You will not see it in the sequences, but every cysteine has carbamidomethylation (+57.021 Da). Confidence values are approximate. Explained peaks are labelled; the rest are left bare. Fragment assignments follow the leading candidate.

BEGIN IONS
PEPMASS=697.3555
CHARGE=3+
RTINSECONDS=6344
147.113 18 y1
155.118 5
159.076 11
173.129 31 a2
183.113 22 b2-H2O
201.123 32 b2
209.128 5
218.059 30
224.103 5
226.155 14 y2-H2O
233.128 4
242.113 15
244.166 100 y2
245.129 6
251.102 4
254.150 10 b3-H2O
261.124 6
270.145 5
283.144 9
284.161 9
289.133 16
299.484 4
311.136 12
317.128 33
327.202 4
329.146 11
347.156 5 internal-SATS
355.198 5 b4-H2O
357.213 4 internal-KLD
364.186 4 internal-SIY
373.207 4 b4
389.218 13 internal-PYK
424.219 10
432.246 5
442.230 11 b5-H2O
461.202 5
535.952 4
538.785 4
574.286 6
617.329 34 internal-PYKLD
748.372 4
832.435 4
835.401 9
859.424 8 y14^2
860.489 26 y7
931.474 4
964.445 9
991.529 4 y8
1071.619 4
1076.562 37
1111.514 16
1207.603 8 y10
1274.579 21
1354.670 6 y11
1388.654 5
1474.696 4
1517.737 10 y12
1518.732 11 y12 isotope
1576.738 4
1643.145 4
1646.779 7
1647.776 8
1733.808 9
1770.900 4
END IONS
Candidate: ISATSIYFESMPYKLDPK (firm, 99%)
Formula: C97H148N20O29S
Theoretical neutral mass: 2089.0442 Da
Error: +0.2 ppm
Intensity explained: 50%
Bonds covered: 9 of 17
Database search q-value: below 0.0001
Species: Dicentrarchus labrax
Observed mass: 2089.045 Da

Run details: Taxonomy: Dicentrarchus labrax. Sample details: material: liver; time: 85 days of feeding. enzyme=trypsin. The data come from Q Exactive.